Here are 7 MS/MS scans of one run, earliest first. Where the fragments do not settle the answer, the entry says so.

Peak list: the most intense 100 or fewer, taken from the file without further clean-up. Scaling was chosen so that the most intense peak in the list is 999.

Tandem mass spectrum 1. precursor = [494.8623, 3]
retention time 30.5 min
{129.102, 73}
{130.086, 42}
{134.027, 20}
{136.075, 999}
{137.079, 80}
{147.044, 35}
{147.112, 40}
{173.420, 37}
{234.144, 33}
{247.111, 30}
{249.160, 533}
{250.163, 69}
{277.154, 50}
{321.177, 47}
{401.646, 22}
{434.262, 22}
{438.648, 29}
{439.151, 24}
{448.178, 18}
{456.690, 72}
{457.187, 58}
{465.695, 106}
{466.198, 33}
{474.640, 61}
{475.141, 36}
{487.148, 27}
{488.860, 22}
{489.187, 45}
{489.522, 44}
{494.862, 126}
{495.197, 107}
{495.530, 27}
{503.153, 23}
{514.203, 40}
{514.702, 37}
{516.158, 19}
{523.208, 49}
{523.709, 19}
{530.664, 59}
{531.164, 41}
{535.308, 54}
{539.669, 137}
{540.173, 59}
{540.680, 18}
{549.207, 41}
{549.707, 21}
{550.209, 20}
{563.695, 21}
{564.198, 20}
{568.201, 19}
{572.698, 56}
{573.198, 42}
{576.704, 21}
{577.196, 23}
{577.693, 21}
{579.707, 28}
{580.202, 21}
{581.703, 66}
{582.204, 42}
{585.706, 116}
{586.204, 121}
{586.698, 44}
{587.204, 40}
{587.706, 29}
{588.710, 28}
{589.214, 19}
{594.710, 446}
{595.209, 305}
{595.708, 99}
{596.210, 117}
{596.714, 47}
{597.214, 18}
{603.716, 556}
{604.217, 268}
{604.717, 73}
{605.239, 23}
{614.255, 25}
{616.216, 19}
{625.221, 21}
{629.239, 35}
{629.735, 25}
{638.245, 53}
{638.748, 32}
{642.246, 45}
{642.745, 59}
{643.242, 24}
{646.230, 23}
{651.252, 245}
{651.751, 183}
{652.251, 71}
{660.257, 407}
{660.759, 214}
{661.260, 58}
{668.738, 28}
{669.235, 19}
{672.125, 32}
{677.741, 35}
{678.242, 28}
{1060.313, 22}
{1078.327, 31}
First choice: YIC(cm)DNQDTISSK with a calcium ion in place of two protons (+37.947 Da); the site is not settled
Confidence: 0.90
Annotation: 147.112 is y1 | 234.144 is y2 | 321.177 is y3 | 434.262 is y4 | 535.308 is y5 | 523.208 is y9²⁺ | 603.716 is y10²⁺ | 660.257 is y11²⁺ | 277.154 is b2 | 129.102 is y1-H2O | 130.086 is y1-NH3 | 514.203 is y9-H2O²⁺ | 594.710 is y10-H2O²⁺ | 651.252 is y11-H2O²⁺ | 249.160 is a2 | 488.860 is prec-H2O³⁺ | 489.187 is prec-NH3³⁺ | 494.862 is prec³⁺ | 136.075 is immonium Y | 137.079 is immonium Y 13C | 250.163 is a2 13C | 489.522 is prec-NH3³⁺ 13C | 495.197 is prec³⁺ 13C | 495.530 is prec³⁺ 13C2 | 514.702 is y9-H2O²⁺ 13C | 523.709 is y9²⁺ 13C | 595.209 is y10-H2O²⁺ 13C | 595.708 is y10-H2O²⁺ 13C2 | 596.210 is y10-H2O²⁺ 13C3 | 604.217 is y10²⁺ 13C | 604.717 is y10²⁺ 13C2 | 651.751 is y11-H2O²⁺ 13C | 652.251 is y11-H2O²⁺ 13C2 | 660.759 is y11²⁺ 13C | 661.260 is y11²⁺ 13C2

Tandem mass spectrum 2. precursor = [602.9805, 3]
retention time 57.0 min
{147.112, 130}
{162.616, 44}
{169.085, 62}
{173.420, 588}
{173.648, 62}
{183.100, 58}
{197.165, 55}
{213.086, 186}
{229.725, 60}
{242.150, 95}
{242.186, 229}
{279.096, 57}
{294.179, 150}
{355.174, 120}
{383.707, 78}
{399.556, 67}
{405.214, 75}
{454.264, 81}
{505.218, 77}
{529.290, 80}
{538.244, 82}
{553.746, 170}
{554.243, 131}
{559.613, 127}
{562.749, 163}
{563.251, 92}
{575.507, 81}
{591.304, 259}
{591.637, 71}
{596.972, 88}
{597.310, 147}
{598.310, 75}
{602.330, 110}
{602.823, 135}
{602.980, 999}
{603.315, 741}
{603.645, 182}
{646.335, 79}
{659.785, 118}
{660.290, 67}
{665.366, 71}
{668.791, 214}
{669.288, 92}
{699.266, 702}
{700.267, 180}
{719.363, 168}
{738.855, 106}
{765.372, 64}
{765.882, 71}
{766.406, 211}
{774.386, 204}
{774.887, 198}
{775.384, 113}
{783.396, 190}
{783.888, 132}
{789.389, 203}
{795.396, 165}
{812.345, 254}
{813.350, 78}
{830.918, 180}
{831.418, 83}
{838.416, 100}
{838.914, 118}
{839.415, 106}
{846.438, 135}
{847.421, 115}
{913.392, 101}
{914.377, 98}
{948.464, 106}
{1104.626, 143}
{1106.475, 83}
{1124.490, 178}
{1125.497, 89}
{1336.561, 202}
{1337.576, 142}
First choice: LQQLEDKLNNELLAK, carrying a calcium ion in place of two protons (+37.947 Da) at an undetermined site
Confidence: 0.40
Annotation: 147.112 is y1 | 719.363 is y12²⁺ | 783.396 is y13²⁺ | 847.421 is y14²⁺ | 242.150 is b2 | 738.855 is b12²⁺ | 795.396 is b13²⁺ | 830.918 is b14²⁺ | 774.386 is y13-H2O²⁺ | 838.416 is y14-H2O²⁺ | 838.914 is y14-NH3²⁺ | 596.972 is prec-H2O³⁺ | 597.310 is prec-NH3³⁺ | 602.980 is prec³⁺ | 603.315 is prec³⁺ 13C | 603.645 is prec³⁺ 13C2 | 774.887 is y13-H2O²⁺ 13C | 775.384 is y13-H2O²⁺ 13C2 | 831.418 is b14²⁺ 13C | 839.415 is y14-NH3²⁺ 13C

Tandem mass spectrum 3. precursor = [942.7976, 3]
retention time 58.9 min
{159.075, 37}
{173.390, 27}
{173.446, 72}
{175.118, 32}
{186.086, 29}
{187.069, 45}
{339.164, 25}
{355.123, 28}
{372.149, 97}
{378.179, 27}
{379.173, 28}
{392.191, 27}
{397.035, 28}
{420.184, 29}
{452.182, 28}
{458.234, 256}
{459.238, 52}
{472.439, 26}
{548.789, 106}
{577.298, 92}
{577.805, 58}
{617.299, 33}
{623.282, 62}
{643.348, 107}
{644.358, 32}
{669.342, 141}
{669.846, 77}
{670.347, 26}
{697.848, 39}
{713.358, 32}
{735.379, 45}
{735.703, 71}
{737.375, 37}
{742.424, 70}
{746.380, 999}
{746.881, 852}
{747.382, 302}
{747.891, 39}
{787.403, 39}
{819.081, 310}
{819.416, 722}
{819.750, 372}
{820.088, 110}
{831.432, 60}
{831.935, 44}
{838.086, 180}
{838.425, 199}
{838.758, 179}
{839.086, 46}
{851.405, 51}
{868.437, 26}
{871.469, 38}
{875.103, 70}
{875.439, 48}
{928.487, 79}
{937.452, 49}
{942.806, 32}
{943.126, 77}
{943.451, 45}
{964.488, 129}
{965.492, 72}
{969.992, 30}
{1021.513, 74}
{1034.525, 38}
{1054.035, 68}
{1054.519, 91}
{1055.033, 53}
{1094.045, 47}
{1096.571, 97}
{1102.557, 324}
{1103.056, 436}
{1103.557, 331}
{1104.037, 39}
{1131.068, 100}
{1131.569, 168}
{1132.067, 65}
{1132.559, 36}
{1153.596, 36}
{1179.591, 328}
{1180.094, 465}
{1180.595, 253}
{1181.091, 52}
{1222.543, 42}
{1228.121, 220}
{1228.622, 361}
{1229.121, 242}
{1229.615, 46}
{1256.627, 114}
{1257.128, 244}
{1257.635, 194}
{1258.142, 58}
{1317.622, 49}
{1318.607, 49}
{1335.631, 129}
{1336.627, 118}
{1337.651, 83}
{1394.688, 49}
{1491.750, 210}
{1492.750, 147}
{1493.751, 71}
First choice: GEQGPPGPP(ox)GFQGLPGPSGPAGEVGKPGER
Confidence: 0.70
Annotation: 175.118 is y1 | 458.234 is y4 | 643.348 is y6 | 742.424 is y7 | 871.469 is y8 | 928.487 is y9 | 1096.571 is y11 | 548.789 is y11²⁺ | 1153.596 is y12 | 577.298 is y12²⁺ | 669.342 is y14²⁺ | 1394.688 is y15 | 697.848 is y15²⁺ | 1491.750 is y16 | 746.380 is y16²⁺ | 831.432 is y18²⁺ | 1054.035 is y22²⁺ | 1102.557 is y23²⁺ | 1131.068 is y24²⁺ | 1179.591 is y25²⁺ | 1228.121 is y26²⁺ | 1256.627 is y27²⁺ | 838.086 is y27³⁺ | 187.069 is b2 | 372.149 is b4 | 623.282 is b7 | 1222.543 is b13 | 1335.631 is b14 | 737.375 is y16-H2O²⁺ | 1094.045 is y23-NH3²⁺ | 355.123 is b4-NH3 | 452.182 is b5-NH3 | 1317.622 is b14-H2O | 1318.607 is b14-NH3 | 159.075 is a2 | 186.086 is int(QG) | 339.164 is int(PGPS) | 459.238 is y4 13C | 669.846 is y14²⁺ 13C | 670.347 is y14²⁺ 13C2 | 746.881 is y16²⁺ 13C | 747.382 is y16²⁺ 13C2 | 831.935 is y18²⁺ 13C | 838.425 is y27³⁺ 13C | 838.758 is y27³⁺ 13C2 | 839.086 is y27³⁺ 13C3 | 1103.056 is y23²⁺ 13C | 1103.557 is y23²⁺ 13C2 | 1131.569 is y24²⁺ 13C | 1132.067 is y24²⁺ 13C2 | 1132.559 is y24²⁺ 13C3 | 1180.094 is y25²⁺ 13C | 1180.595 is y25²⁺ 13C2 | 1181.091 is y25²⁺ 13C3 | 1228.622 is y26²⁺ 13C | 1229.121 is y26²⁺ 13C2 | 1229.615 is y26²⁺ 13C3 | 1257.128 is y27²⁺ 13C | 1257.635 is y27²⁺ 13C2 | 1258.142 is y27²⁺ 13C3 | 1336.627 is b14 13C | 1492.750 is y16 13C | 1493.751 is y16 13C2

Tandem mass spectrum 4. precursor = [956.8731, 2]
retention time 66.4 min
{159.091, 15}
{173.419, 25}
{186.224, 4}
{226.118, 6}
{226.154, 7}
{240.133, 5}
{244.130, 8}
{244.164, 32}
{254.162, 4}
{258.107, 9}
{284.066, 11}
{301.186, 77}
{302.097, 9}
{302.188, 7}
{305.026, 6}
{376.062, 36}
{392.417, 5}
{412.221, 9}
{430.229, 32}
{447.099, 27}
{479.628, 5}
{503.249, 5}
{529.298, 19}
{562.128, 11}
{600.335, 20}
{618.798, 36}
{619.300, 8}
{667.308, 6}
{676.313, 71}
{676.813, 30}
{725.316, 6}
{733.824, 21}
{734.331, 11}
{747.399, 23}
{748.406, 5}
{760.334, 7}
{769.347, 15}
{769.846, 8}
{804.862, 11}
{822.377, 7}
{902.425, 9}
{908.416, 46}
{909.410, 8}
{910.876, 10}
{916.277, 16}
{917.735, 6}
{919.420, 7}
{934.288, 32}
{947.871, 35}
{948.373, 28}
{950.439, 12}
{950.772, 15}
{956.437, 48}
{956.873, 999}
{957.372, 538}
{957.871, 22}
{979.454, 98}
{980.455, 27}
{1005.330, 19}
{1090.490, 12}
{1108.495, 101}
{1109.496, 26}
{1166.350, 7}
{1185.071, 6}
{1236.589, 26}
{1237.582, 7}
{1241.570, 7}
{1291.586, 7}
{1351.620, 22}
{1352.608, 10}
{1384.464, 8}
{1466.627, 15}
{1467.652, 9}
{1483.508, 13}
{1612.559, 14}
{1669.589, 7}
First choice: no confident match

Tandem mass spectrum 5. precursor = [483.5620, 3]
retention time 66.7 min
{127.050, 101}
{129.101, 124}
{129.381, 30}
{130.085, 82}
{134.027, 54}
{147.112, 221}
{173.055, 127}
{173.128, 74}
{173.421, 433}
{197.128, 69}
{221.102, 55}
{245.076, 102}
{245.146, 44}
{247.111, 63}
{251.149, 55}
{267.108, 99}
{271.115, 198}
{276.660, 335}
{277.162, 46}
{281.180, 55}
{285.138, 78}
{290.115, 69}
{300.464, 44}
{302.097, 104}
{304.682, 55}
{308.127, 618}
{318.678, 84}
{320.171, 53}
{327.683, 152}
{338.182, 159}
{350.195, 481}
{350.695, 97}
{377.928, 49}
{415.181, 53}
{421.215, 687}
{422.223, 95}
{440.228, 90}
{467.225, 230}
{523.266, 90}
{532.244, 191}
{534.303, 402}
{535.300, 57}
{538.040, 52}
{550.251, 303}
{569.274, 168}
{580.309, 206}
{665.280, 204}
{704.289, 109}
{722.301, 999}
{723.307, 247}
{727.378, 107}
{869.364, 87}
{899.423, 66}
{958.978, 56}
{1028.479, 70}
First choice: SLHT(fo)LFGDELC(cm)K
Confidence: 0.85
Annotation: 147.112 is y1 | 308.127 is y2 | 421.215 is y3 | 550.251 is y4 | 665.280 is y5 | 722.301 is y6 | 869.364 is y7 | 338.182 is b3 | 467.225 is b4 | 580.309 is b5 | 727.378 is b6 | 899.423 is b8 | 1028.479 is b9 | 129.101 is y1-H2O | 130.085 is y1-NH3 | 290.115 is y2-H2O | 532.244 is y4-H2O | 704.289 is y6-H2O | 320.171 is b3-H2O | 173.128 is a2 | 173.055 is int(GD) | 245.076 is int(DE) | 251.149 is int(LH) | 267.108 is int(HT(fo)) | 302.097 is int(GDE) | 415.181 is int(GDEL) | 723.307 is y6 13C

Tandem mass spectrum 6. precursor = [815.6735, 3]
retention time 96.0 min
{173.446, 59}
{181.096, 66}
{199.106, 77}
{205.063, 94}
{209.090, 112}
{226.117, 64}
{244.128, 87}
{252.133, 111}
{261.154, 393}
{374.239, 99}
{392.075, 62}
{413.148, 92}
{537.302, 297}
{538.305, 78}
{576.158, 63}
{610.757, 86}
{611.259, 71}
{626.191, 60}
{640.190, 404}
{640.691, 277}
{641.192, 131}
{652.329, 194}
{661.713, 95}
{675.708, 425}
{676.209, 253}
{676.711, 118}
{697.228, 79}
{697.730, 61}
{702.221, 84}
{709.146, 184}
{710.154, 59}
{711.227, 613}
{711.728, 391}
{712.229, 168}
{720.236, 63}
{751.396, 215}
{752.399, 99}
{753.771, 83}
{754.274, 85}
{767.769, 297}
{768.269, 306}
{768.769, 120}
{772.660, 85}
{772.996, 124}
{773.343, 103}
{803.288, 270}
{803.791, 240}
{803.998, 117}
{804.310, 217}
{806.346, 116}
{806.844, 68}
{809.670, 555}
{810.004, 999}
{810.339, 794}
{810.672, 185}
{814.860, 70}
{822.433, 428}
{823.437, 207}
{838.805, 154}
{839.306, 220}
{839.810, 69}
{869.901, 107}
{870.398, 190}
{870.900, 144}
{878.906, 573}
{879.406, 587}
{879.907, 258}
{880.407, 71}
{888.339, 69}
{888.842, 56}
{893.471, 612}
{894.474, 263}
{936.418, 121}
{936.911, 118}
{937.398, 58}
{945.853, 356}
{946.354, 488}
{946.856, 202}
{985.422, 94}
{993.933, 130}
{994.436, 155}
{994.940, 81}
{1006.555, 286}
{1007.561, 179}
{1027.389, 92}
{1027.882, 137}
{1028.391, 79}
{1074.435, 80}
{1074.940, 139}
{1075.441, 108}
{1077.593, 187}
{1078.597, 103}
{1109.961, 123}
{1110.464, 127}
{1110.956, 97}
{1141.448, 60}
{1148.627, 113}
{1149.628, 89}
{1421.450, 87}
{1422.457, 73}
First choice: EPAC(cm)DDPDTEQAALAAVDYINK, carrying a calcium ion in place of two protons (+37.947 Da) at an undetermined site
Confidence: 0.90
Annotation: 261.154 is y2 | 374.239 is y3 | 537.302 is y4 | 652.329 is y5 | 751.396 is y6 | 822.433 is y7 | 893.471 is y8 | 1006.555 is y9 | 1077.593 is y10 | 1148.627 is y11 | 878.906 is y16²⁺ | 936.418 is y17²⁺ | 993.933 is y18²⁺ | 1074.435 is y19²⁺ | 1109.961 is y20²⁺ | 772.660 is y21³⁺ | 244.128 is y2-NH3 | 869.901 is y16-H2O²⁺ | 870.398 is y16-NH3²⁺ | 985.422 is y18-NH3²⁺ | 209.090 is b2-H2O | 1421.450 is b13-H2O | 199.106 is a2 | 809.670 is prec-H2O³⁺ | 810.004 is prec-NH3³⁺ | 392.075 is int(C(cm)DD) | 538.305 is y4 13C | 752.399 is y6 13C | 772.996 is y21³⁺ 13C | 810.339 is prec-NH3³⁺ 13C | 810.672 is prec-NH3³⁺ 13C2 | 823.437 is y7 13C | 870.900 is y16-NH3²⁺ 13C | 879.406 is y16²⁺ 13C | 879.907 is y16²⁺ 13C2 | 880.407 is y16²⁺ 13C3 | 894.474 is y8 13C | 936.911 is y17²⁺ 13C | 994.436 is y18²⁺ 13C | 994.940 is y18²⁺ 13C2 | 1007.561 is y9 13C | 1074.940 is y19²⁺ 13C | 1075.441 is y19²⁺ 13C2 | 1078.597 is y10 13C | 1110.464 is y20²⁺ 13C | 1149.628 is y11 13C | 1422.457 is b13-H2O 13C

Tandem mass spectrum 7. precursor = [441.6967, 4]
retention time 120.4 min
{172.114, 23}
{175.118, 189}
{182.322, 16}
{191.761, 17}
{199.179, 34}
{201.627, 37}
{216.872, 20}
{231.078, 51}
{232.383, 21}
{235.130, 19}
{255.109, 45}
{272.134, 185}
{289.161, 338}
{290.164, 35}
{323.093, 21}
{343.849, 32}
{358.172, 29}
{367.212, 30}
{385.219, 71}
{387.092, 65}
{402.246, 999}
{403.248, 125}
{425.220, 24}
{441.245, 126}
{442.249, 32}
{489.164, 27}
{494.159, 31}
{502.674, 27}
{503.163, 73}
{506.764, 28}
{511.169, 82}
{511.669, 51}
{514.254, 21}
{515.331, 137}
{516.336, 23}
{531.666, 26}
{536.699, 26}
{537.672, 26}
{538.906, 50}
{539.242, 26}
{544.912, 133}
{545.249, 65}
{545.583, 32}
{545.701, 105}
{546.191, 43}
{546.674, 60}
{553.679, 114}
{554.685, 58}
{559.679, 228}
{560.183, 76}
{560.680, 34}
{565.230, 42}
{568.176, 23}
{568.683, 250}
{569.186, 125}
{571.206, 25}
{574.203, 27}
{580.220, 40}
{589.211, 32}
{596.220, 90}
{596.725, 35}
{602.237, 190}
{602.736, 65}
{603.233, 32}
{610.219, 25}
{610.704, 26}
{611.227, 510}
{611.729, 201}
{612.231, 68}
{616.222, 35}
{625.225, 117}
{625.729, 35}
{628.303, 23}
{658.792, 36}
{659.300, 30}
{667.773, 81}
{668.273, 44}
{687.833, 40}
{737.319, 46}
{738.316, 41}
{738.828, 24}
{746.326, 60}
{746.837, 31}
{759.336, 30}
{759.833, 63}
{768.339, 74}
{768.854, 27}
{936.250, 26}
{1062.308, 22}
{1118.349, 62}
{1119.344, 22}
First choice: MPC(cm)TEDYLSLILNR plus a calcium ion in place of two protons (+37.947 Da), site not determined
Confidence: 0.90
Annotation: 175.118 is y1 | 289.161 is y2 | 402.246 is y3 | 201.627 is y3²⁺ | 515.331 is y4 | 687.833 is y11²⁺ | 768.339 is y12²⁺ | 936.250 is b7 | 272.134 is y2-NH3 | 385.219 is y3-NH3 | 628.303 is y10-H2O²⁺ | 759.336 is y12-H2O²⁺ | 759.833 is y12-NH3²⁺ | 1118.349 is b9-H2O | 290.164 is y2 13C | 403.248 is y3 13C | 516.336 is y4 13C | 1119.344 is b9-H2O 13C

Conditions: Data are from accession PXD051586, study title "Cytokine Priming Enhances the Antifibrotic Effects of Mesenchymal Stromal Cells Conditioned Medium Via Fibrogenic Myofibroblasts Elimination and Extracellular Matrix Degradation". Source organism: Homo sapiens. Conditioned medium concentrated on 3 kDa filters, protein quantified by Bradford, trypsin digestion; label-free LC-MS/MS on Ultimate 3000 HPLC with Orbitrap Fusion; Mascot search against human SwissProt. The sample: strain: adipose-derived mesenchymal stromal cells; material: conditioned medium; treatment: none (resting); extract: proteins retained on 3 kDa filter. For digestion, trypsin was used. Instrument used: Orbitrap Fusion.